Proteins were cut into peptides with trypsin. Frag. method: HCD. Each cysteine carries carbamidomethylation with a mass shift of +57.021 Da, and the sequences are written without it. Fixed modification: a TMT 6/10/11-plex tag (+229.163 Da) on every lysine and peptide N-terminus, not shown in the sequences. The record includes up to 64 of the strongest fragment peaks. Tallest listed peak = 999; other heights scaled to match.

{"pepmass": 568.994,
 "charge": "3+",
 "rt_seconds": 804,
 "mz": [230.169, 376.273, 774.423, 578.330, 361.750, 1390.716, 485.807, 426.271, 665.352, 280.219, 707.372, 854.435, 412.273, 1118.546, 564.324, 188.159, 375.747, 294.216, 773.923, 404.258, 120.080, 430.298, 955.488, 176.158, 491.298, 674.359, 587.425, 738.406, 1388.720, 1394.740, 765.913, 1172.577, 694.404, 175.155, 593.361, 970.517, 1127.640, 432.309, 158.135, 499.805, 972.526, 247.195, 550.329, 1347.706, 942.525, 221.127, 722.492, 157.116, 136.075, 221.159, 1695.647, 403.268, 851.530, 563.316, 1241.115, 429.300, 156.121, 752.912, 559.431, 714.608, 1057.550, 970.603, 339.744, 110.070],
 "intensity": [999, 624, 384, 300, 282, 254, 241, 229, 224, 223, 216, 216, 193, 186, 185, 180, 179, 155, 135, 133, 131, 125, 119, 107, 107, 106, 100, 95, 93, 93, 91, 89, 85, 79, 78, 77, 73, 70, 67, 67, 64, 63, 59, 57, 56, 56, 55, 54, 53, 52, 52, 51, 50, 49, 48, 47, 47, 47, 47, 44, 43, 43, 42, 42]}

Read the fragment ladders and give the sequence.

Precursor: m/z 568.994; charge: 3+; neutral mass: 1703.960 Da.

The y series goes from the C-terminus, and its starting value is water plus a proton (19.018):
y1 376.273: +357.255 = K(+229.16)
y2 491.298: +115.025 = D
y3 578.330: +87.032 = S
y4 707.372: +129.042 = E
y5 854.435: +147.063 = F
y6 955.488: +101.053 = T
y7 1118.546: +163.058 = Y
Remaining mass between the last y ion and MH+: 586.42 = K(+229.16) with the terminal +229.16

b series (read from the N-terminus; start 1.007, a proton):
b1 587.425: +586.418 = K(+229.16) with the terminal +229.16
b3 851.530: +264.105 = a gap that could be T + Y
b5 1127.640: +276.110 = a gap that could be E + F
How far from the last b ion to MH+ minus water? 559.32 = a gap, left open

Matched to KYTFESDK, 1703.970 Da calc.

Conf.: 99%
Assignments:
mz,ion
120.08,imm(F)
136.08,imm(Y)
230.17,cleaved tag
294.22,b1^2+
375.75,b2^2+
376.27,y1
426.27,b3^2+
491.30,y2
499.81,b4^2+
559.43,a1
563.32,p-NH3^3+
564.32,b5^2+
578.33,y3
587.43,b1
665.35,b7^2+
707.37,y4
722.49,a2
851.53,b3
854.44,y5
955.49,y6
1118.55,y7
1127.64,b5